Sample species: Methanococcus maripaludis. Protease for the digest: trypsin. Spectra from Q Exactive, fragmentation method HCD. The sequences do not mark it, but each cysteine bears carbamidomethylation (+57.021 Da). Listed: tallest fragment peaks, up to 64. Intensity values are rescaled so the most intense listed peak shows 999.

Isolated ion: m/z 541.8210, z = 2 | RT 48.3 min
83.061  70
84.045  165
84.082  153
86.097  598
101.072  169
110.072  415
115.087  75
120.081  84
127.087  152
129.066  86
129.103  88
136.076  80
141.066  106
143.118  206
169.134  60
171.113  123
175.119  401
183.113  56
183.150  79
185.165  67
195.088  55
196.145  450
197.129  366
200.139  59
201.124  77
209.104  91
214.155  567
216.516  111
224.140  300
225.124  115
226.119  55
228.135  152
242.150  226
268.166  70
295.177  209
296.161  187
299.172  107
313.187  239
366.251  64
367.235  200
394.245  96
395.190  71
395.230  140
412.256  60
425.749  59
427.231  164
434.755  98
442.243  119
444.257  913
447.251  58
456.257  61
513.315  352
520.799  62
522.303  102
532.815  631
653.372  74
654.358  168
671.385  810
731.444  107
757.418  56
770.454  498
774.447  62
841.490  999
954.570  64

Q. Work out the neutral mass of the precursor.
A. Applying (m/z − 1.00728) × 2 yields 1081.627 Da.

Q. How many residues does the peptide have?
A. 10 residues in total.

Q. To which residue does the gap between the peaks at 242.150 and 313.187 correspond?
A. Spacing 71.037 -> alanine (A), residue mass 71.037.

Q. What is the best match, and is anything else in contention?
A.
1. QLAVQVPTAR | 0.99

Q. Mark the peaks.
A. imm Q-NH3 84.045; imm L/I 86.097; a1 101.072; internal AV-CO 143.118; internal VP-CO 169.134; internal AV 171.113; y1 175.119; internal VP 197.129; internal VQ-CO 200.139; a2 214.155; b2-H2O 224.140; b2-NH3 225.124; internal VQ 228.135; b2 242.150; b3-H2O 295.177; b3-NH3 296.161; internal AVQ 299.172; b3 313.187; b4-H2O 394.245; b4-NH3 395.230; b4 412.256; y4-NH3 427.231; y4 444.257; b5-H2O 522.303; p-H2O(2+) 532.815; y6-H2O 653.372; y6-NH3 654.358; y6 671.385; y7 770.454; y8 841.490; y9 954.570

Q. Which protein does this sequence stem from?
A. Methyl-coenzyme M reductase subunit beta (HNP88_001639, A0A7J9NPS6), residues 111 to 120 (other genes whose proteins hold it: 4).